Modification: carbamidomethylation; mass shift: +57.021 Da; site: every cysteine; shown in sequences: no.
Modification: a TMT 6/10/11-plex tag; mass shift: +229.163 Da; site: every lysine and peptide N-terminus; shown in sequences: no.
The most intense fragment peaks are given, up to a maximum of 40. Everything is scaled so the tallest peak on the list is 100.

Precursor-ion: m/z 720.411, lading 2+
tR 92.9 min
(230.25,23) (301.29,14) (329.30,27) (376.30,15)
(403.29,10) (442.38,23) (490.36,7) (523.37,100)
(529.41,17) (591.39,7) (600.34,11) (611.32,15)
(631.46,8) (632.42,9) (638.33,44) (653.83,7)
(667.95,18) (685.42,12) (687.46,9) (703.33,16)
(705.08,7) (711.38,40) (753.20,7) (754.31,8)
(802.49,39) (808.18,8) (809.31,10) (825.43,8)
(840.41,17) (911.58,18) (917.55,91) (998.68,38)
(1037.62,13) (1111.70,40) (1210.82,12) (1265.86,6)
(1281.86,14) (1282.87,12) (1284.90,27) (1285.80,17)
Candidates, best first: {"VLSASDDFK": 0.99}
Calculated monoisotopic mass: 1438.8073 Da; Intensity explained: 66%; Source protein: Coatomer subunit beta' (PAPYR_10407, A0ABQ9YMM1); Residues: 66-74; Specificity: one end was not made by the enzyme
Interpreted peaks: a1 = 301.29, b1 = 329.30, y1 = 376.30, b2 = 442.38, y2 = 523.37, b3 = 529.41, b4 = 600.34, y3 = 638.33, b5 = 687.46, p-H2O²⁺ = 711.38, b6 = 802.49, y5 = 840.41, y6 = 911.58, b7 = 917.55, y7 = 998.68, y8 = 1111.70

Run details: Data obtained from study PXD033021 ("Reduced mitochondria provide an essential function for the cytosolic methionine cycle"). Sample source (organism): Paratrimastix pyriformis. The sample: material: cells; tmt channels: differential centrifugation subcellular fractions (LOPIT). Proteolytic enzyme: trypsin. The measurements used Orbitrap Fusion as the mass spectrometer and CID for fragmentation. Fragments were measured at unit resolution, so match them within 0.5 m/z.